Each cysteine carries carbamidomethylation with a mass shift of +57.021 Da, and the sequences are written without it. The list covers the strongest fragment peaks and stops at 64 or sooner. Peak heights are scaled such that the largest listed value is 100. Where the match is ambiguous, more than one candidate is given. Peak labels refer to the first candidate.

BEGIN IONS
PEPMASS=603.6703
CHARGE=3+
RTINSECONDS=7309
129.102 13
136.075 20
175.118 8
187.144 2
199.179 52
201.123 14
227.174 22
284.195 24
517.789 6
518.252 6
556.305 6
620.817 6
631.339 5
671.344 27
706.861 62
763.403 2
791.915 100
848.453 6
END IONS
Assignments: 175.118 is y1 | 556.305 is y11++ | 620.817 is y12++ | 671.344 is y13++ | 706.861 is y14++ | 763.403 is y15++ | 791.915 is y16++ | 848.453 is y17++ | 227.174 is b2 | 284.195 is b3 | 199.179 is a2
First choice: LLGIATEAVQADRPGAAR
P(correct): 90%
Elemental formula: C77H133N25O25 | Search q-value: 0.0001 | Measured neutral mass: 1807.989 Da | Residues the ladder does not order: A8-A17

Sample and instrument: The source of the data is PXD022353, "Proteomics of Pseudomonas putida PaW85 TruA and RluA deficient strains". Sample species: Pseudomonas putida KT2440. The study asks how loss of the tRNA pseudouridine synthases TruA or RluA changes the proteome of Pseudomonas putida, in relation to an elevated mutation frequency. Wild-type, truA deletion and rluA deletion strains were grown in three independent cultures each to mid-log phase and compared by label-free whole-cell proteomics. Protein cleavage by trypsin. Note that the instrument was LTQ Orbitrap XL.